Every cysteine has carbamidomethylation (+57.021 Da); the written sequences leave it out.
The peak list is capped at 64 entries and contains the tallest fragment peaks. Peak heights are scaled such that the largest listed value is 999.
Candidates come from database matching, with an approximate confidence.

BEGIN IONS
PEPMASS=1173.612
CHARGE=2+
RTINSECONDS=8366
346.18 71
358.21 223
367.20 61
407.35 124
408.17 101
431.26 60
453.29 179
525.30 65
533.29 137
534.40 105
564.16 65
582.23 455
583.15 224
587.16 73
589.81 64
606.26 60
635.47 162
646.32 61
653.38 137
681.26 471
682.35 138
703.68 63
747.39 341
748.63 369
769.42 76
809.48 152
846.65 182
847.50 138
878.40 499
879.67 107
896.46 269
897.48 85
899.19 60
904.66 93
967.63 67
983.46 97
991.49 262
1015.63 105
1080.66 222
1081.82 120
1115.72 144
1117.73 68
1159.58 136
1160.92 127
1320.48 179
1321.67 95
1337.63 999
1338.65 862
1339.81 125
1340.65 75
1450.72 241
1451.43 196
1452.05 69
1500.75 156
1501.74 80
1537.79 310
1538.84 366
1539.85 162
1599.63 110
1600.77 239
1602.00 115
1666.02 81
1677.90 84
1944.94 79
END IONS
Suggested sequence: [Gln->pyro-Glu]-QLLDEVQSICPPHVTIMQVR
Confidence: 0.99
Molecular formula: C102H168N28O31S2
Monoisotopic mass: 2345.1872 Da
Bond coverage: 14 of 19
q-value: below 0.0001
Protein match: UTP--glucose-1-phosphate uridylyltransferase (galU, P0AEP5)
Protein's organism: Escherichia coli
Residues whose order the peaks leave open: Q1-D4, Q18-R20
Explained peaks:
| m/z | ion |
|---|---|
| 1337.63 | y11+ |
| 1338.65 | y11+ isotope |
| 878.40 | b8-H2O+ |
| 681.26 | b6+ |
| 582.23 | b5+ |
| 1538.84 | y13+ isotope |
| 747.39 | y6+ |
| 1537.79 | y13+ |
| 896.46 | b8+ |
| 991.49 | b9-H2O+ |
| 1450.72 | y12+ |
| 583.15 | b5+ isotope |
| 1080.66 | y9+ |
| 846.65 | y7+ |
| 453.29 | b4+ |
| 1500.75 | b13+ |
| 809.48 | b7+ |
| 682.35 | b6+ isotope |
| 533.29 | y4+ |
| 653.38 | a6+ |
| 1159.58 | y10-H2O+ |
| 1081.82 | y9+ isotope |
| 1599.63 | b14+ |
| 983.46 | y8+ |
| 897.48 | b8+ isotope |
| 1666.02 | y14+ |
| 1501.74 | b13+ isotope |
| 1944.94 | b17+ |
| 769.42 | y13++ |
| 564.16 | b5-H2O+ |
| 589.81 | y10++ |
| 646.32 | y5+ |

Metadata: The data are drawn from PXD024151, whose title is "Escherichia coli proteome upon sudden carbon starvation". Sample organism: Escherichia coli. Sample details: material: cells. Enzyme used for proteolysis: trypsin. Fragment spectra were generated by CID and measured on LTQ Orbitrap Elite. Fragment tolerance: 0.5 m/z.